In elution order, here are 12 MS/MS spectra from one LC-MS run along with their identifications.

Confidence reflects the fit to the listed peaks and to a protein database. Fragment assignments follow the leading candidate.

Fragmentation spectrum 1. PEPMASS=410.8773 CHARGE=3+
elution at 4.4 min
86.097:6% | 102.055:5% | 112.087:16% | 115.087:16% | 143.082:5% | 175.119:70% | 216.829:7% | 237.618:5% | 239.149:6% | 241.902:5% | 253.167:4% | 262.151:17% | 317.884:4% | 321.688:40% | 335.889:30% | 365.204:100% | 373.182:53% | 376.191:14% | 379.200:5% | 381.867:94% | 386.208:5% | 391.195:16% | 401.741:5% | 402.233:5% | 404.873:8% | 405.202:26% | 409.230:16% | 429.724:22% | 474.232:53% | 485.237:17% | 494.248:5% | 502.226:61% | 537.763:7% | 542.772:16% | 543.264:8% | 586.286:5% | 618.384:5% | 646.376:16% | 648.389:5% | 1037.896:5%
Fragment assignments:
- immonium E, 102.055
- immonium R-NH3, 112.087
- y4++, 237.618
- y2, 262.151
- y6++, 365.204
- b3, 373.182
- b6++, 379.200
- prec-H2O+++, 404.873
- prec-NH3+++, 405.202
- y7++, 429.724
- y4, 474.232
- b8++, 485.237
- b4, 502.226
- y9++, 537.763
Possible identities:
- RTDEVRPDRS, 0.99
Modified residues: none; Bonds covered: 5 of 9; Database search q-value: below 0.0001; Taxon: Frankia alni; Observed mass: 1229.610 Da

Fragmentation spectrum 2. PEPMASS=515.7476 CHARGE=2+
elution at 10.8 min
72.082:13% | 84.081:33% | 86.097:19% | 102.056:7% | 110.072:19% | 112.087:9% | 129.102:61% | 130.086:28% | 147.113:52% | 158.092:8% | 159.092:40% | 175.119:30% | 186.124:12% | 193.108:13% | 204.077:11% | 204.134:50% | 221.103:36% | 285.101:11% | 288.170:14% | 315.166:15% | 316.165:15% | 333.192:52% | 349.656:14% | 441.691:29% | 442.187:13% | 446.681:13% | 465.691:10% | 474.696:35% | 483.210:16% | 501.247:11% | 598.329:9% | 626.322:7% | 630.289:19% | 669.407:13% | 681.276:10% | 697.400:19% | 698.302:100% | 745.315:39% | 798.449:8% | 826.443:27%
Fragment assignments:
- immonium K-NH3, 84.081
- immonium H, 110.072
- immonium R-NH3, 112.087
- y1-H2O, 129.102
- y1-NH3, 130.086
- y1, 147.113
- immonium W, 159.092
- y2-NH3, 316.165
- y2, 333.192
- b6++, 349.656
- b6-NH3, 681.276
- b6, 698.302
Possible identities:
- RHMGTDWK, 0.90
Modified residues: none; Bonds covered: 2 of 7; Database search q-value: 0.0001; Taxon: Frankia alni; Observed mass: 1029.481 Da

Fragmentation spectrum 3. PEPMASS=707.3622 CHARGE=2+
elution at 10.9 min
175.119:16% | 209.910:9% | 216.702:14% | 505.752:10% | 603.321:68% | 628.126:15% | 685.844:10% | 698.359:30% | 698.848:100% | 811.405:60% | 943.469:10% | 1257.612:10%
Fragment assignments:
- y1, 175.119
- b11++, 505.752
- y7, 603.321
- prec-H2O++, 698.359
- prec-NH3++, 698.848
- b8, 811.405
- y10, 943.469
- y14, 1257.612
Possible identities:
- RTAAAPQDAAGAASR, 0.90
Modified residues: none; Bonds covered: 5 of 14; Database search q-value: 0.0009; Taxon: Frankia alni; Observed mass: 1412.710 Da

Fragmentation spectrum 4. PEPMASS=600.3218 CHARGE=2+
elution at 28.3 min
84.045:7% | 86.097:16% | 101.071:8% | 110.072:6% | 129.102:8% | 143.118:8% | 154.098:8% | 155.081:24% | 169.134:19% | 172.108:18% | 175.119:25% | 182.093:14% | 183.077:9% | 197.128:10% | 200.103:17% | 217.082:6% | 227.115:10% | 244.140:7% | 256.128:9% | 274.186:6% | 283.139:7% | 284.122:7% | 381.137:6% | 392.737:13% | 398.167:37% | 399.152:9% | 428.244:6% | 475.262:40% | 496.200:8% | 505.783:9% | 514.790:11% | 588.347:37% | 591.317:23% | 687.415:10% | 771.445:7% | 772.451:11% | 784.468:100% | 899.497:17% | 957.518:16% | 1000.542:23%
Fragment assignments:
- immonium Q-NH3, 84.045
- immonium L/I, 86.097
- a1, 101.071
- internal PV-CO, 169.134
- a2, 172.108
- y1, 175.119
- b2-H2O, 182.093
- b2-NH3, 183.077
- internal PV, 197.128
- b2, 200.103
- internal TD, 217.082
- b3-H2O, 283.139
- b3-NH3, 284.122
- y8++, 392.737
- b4-H2O, 398.167
- b4-NH3, 399.152
- y5, 475.262
- b5-NH3, 496.200
- y6, 588.347
- prec-H2O++, 591.317
- y7, 687.415
- y8, 784.468
- y9, 899.497
- y10, 1000.542
Possible identities:
- QATDPVIGAATR, 0.99
Modified residues: none; Bonds covered: 7 of 11; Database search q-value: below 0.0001; Taxon: Frankia alni; Observed mass: 1198.629 Da

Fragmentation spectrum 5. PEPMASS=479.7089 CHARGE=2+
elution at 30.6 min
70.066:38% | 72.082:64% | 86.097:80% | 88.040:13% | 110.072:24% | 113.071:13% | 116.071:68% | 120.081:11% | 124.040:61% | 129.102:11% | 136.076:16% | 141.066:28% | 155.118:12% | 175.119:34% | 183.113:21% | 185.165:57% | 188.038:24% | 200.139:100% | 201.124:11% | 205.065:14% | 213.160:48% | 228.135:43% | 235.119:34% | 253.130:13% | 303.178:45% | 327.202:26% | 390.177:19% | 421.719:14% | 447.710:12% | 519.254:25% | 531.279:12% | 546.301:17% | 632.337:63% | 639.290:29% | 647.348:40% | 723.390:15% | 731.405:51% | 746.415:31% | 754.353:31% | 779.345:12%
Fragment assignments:
- immonium P, 70.066
- immonium D, 88.040
- y1, 116.071
- immonium F, 120.081
- immonium Y, 136.076
- b2-CH4SO, 141.066
- b2, 205.065
- prec-CH4SO++, 447.710
- y6, 754.353
- b7-CH4SO, 779.345
Possible identities:
- GM[Oxidation]GYRFDP, 0.90
Modified residues: oxidation on M2; Bonds covered: 2 of 7; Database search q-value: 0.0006; Taxon: Frankia alni; Observed mass: 957.403 Da
Looks chimeric with: NLVLTDGAR/2 at m/z 479.77, with y1 175.119, b2 228.135, y3 303.178, b3 327.202, y5 519.254, y6 632.337, y7 731.405

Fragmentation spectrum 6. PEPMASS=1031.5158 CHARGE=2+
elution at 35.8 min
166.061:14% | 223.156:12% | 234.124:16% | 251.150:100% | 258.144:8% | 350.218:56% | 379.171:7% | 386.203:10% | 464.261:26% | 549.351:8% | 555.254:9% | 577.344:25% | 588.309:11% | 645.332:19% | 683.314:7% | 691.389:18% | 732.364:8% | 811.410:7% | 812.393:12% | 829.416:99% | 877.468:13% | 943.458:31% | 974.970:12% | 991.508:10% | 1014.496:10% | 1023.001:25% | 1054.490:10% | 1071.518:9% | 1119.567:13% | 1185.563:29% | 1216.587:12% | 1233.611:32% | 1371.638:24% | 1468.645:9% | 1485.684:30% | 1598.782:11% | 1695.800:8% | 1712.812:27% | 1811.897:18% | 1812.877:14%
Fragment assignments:
- a2, 223.156
- b2, 251.150
- y2-NH3, 258.144
- b3, 350.218
- y3-NH3, 386.203
- b4, 464.261
- a5, 549.351
- internal PSGGQQ, 555.254
- b5, 577.344
- y5, 588.309
- y6, 645.332
- b6, 691.389
- y7, 732.364
- y8-H2O, 811.410
- y8-NH3, 812.393
- y8, 829.416
- b7, 877.468
- y9, 943.458
- y17++, 974.970
- b8, 991.508
- prec-NH3++, 1023.001
- y10-NH3, 1054.490
- y10, 1071.518
- b9, 1119.567
- y11, 1185.563
- b10-NH3, 1216.587
- b10, 1233.611
- y12, 1371.638
- y13-NH3, 1468.645
- y13, 1485.684
- y15, 1712.812
Possible identities:
- LHVNLNWNQNPSGGQQQK, 0.99
Modified residues: none; Bonds covered: 13 of 17; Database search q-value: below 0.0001; Taxon: Frankia alni; Observed mass: 2061.017 Da

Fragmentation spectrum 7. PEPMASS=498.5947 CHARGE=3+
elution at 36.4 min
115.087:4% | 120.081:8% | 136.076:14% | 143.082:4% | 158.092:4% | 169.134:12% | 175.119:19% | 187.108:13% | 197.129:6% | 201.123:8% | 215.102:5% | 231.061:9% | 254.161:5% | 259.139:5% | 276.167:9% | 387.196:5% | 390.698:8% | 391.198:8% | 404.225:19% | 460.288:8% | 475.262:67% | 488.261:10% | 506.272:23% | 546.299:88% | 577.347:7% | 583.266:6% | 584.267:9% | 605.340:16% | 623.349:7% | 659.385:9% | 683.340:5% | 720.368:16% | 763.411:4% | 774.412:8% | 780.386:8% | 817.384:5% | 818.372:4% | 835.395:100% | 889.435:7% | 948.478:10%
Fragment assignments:
- internal AA-CO, 115.087
- immonium F, 120.081
- internal AA, 143.082
- y1-NH3, 158.092
- y1, 175.119
- internal VD-CO, 187.108
- internal TV, 201.123
- internal VD, 215.102
- internal DD, 231.061
- y2-NH3, 259.139
- y2, 276.167
- y3-NH3, 387.196
- y3, 404.225
- y4, 475.262
- b4-H2O, 488.261
- b4, 506.272
- y5, 546.299
- a5, 577.347
- b5, 605.340
- y6, 659.385
- b6, 720.368
- y7, 774.412
- b7-H2O, 817.384
- b7-NH3, 818.372
- b7, 835.395
- y8, 889.435
- b8, 948.478
Possible identities:
- RTFTVDDLAAQTR, 0.99
Modified residues: none; Bonds covered: 9 of 12; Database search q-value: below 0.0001; Taxon: Frankia alni; Observed mass: 1492.762 Da

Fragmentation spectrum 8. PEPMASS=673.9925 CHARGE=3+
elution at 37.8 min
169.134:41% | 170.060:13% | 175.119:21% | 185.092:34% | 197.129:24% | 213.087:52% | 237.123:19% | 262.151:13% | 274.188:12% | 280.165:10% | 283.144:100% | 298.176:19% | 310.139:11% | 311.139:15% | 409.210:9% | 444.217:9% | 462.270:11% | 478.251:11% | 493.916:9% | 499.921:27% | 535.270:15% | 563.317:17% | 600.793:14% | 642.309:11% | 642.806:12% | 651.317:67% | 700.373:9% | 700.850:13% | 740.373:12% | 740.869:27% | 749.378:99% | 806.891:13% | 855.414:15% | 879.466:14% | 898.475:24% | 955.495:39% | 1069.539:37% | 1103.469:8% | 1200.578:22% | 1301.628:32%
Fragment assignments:
- internal PV-CO, 169.134
- y1, 175.119
- internal PD-CO, 185.092
- internal PV, 197.129
- internal PD, 213.087
- y2, 262.151
- internal PVT-H2O, 280.165
- a2, 283.144
- internal PVT, 298.176
- internal PDP, 310.139
- b2, 311.139
- internal PDPV, 409.210
- y4, 462.270
- y9++, 478.251
- y10++, 535.270
- y5, 563.317
- y11++, 600.793
- y12-H2O++, 642.309
- y12-NH3++, 642.806
- y12++, 651.317
- y6, 700.373
- y13++, 700.850
- y14-H2O++, 740.373
- y14-NH3++, 740.869
- y14++, 749.378
- y15++, 806.891
- y16++, 855.414
- y8, 898.475
- y9, 955.495
- y10, 1069.539
- y11, 1200.578
- y12, 1301.628
Possible identities:
- FYPDPVTMNGPTHTTVSR, 0.99
Modified residues: none; Bonds covered: 14 of 17; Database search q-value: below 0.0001; Taxon: Frankia alni; Observed mass: 2018.956 Da

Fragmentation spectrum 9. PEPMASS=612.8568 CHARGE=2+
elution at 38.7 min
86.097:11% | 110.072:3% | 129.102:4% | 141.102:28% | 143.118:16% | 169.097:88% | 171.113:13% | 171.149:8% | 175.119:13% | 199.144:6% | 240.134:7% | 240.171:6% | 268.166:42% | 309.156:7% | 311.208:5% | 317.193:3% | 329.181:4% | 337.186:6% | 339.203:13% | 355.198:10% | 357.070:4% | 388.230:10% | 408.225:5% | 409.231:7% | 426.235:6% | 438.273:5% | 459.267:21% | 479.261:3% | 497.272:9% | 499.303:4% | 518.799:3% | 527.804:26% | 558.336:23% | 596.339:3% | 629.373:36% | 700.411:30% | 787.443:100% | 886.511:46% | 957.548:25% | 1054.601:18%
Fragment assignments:
- internal AP-CO, 141.102
- a2, 143.118
- internal AP, 169.097
- b2, 171.113
- y1, 175.119
- internal APA, 240.134
- a3, 240.171
- b3, 268.166
- a4, 311.208
- y3, 317.193
- internal AVSA, 329.181
- b4, 339.203
- internal PAVS, 355.198
- y4, 388.230
- internal PAVSA, 426.235
- b5, 438.273
- y5, 459.267
- internal PAVSAA, 497.272
- y12-H2O++, 518.799
- y12++, 527.804
- y6, 558.336
- b7, 596.339
- y7, 629.373
- y8, 700.411
- y9, 787.443
- y10, 886.511
- y11, 957.548
- y12, 1054.601
Possible identities:
- VAPAVSAAVAAAAR, 0.99
Modified residues: none; Bonds covered: 11 of 13; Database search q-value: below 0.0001; Taxon: Frankia alni; Observed mass: 1223.699 Da

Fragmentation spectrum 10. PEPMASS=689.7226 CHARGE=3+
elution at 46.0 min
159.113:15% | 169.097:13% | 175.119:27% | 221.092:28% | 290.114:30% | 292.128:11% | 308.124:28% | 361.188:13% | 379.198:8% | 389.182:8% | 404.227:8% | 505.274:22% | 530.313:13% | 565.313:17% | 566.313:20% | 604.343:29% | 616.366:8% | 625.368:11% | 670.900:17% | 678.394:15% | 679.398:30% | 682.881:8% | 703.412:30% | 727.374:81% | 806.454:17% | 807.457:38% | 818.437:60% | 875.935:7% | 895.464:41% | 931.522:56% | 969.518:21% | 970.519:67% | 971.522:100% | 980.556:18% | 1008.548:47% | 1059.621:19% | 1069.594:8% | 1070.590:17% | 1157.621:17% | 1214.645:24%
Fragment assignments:
- internal PA, 169.097
- y1, 175.119
- y4, 404.227
- y5, 505.274
- y10++, 530.313
- y6, 604.343
- b11-H2O++, 616.366
- b11++, 625.368
- y13++, 670.900
- b12++, 682.881
- y7, 703.412
- b6, 727.374
- y8, 818.437
- b8, 895.464
- y9, 931.522
- a9, 980.556
- b9, 1008.548
- y10, 1059.621
Possible identities:
- NLDRLDPAIKLDVVTGTAR, 0.99
Modified residues: none; Bonds covered: 10 of 18; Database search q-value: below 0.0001; Taxon: Frankia alni; Observed mass: 2066.146 Da
Looks chimeric with: YGSVYQINYLR/2 at m/z 688.35, with b2 221.092, b3 308.124, y4 565.313, y5 678.394, y6 806.454, y7 969.518

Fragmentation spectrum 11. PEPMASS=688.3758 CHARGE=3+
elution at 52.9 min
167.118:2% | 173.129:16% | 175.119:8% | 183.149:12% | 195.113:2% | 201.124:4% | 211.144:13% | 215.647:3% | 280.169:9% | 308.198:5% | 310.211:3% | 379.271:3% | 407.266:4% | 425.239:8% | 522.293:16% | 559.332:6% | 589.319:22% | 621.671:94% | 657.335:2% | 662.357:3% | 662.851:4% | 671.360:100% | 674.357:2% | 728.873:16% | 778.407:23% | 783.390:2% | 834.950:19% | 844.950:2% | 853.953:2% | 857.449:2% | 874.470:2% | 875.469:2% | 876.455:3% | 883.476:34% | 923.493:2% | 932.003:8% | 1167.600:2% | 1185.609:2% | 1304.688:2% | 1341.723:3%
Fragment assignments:
- internal PP-CO, 167.118
- a2, 173.129
- y1, 175.119
- internal LP-CO, 183.149
- internal PP, 195.113
- b2, 201.124
- internal LP, 211.144
- y3++, 215.647
- y4++, 280.169
- internal LPP, 308.198
- internal PLV, 310.211
- internal PPLV, 407.266
- internal PLVD, 425.239
- internal PPLVD, 522.293
- y4, 559.332
- y16+++, 589.319
- y17+++, 621.671
- y5-NH3, 657.335
- y12-H2O++, 662.357
- y12-NH3++, 662.851
- y12++, 671.360
- y5, 674.357
- y13++, 728.873
- y14++, 778.407
- y15++, 834.950
- y7-NH3, 857.449
- y7, 874.470
- y7 M+1, 875.469
- y16++, 883.476
- y17-NH3++, 923.493
- y17++, 932.003
- y12, 1341.723
Possible identities:
- SLPPLVDPAEGLTVDEVRR, 0.99
Modified residues: none; Bonds covered: 11 of 18; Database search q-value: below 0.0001; Taxon: Frankia alni; Observed mass: 2062.106 Da

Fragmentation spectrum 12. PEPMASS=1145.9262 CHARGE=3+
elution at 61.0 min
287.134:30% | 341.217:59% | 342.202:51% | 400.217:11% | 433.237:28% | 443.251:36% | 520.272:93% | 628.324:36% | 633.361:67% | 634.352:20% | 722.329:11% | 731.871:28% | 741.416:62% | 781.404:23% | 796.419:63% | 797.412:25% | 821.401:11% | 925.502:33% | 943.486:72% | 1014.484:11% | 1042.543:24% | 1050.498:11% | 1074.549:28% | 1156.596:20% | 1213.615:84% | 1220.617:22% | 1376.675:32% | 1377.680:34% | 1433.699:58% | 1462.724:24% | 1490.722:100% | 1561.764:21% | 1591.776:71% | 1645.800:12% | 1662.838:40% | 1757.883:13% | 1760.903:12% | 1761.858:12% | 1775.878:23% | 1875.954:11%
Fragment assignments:
- internal TGQ, 287.134
- b3, 342.202
- internal ITGQ, 400.217
- y4, 433.237
- b4, 443.251
- y5, 520.272
- b6, 628.324
- y6, 633.361
- b7, 741.416
- y7, 796.419
- y8, 943.486
- y9, 1042.543
- b10-H2O, 1074.549
- y10, 1156.596
- y11, 1213.615
- y12, 1376.675
- y12 M+1, 1377.680
- y13, 1433.699
- b14, 1462.724
- y14, 1490.722
- y15, 1591.776
- y16-NH3, 1645.800
- y16, 1662.838
- y17-H2O, 1757.883
- y17, 1775.878
Possible identities:
- DLITGQISTYIADAVVLATGGYGNVFYLSTNAK, 0.99
Modified residues: none; Bonds covered: 19 of 32; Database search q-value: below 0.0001; Taxon: Frankia alni; Observed mass: 3434.757 Da

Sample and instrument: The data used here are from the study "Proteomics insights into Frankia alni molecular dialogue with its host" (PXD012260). In terms of species, the sample is from Frankia alni ACN14a. The sample: strain: ACN14a. Cleavage enzyme: trypsin. Data were collected on Q Exactive.